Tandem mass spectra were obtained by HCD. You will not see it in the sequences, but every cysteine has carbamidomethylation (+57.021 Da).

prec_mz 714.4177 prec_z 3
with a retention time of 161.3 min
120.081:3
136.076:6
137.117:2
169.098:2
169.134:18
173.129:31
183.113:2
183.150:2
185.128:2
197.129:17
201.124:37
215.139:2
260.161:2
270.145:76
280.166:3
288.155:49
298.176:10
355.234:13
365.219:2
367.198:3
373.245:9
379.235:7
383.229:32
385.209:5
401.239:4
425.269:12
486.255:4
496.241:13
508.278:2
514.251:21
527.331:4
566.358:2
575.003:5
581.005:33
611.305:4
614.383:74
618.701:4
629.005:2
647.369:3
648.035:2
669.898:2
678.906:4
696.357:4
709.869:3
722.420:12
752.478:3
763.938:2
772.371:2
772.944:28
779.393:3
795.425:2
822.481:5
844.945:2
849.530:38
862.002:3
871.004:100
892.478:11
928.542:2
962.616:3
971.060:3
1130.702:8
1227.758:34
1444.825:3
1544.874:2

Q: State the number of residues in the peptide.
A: Number of residues: 21.

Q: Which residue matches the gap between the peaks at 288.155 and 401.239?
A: Observed 113.084, residue mass 113.084, matched to leucine or isoleucine (L/I).

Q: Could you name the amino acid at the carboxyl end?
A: Arginine, i.e. R.

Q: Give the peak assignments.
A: y5 = 527.33; y7 +PK = 752.48; y8 +P = 849.53; y8 2+ = 425.27; y9 +L = 962.62; y11 +PA = 1130.70; y12 +P = 1227.76; y12 2+ = 614.38; y13 2+ +E = 678.91; y14 2+ +S = 722.42; y15 +T = 1544.87; y15 2+ = 772.94; y16 2+ +V = 822.48; y17 2+ +P = 871.00; y18 3+ +I = 618.70; y19 2+ +S = 971.06; b2 +SL = 201.12; b3 +S = 288.16; b4 +I = 401.24; y13-H2O 2+ = 669.90; y15-H2O 2+ = 763.94; y17-H2O 2+ = 862.00; b2-H2O = 183.11; b3-H2O = 270.15; b4-H2O = 383.23; a2 = 173.13; a3 = 260.16; a4 = 373.25; int PA = 169.10; int PV-CO = 169.13; int AL = 185.13; int PV = 197.13; int SIP-H2O = 280.17; int SIP = 298.18; int PPAL = 379.24; int PVTS = 385.21; int PVTSE = 514.25; int PVTSEP = 611.31

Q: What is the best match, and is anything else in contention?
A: SLSIPVTSEPPALPPKPLAAR [confident, 99%]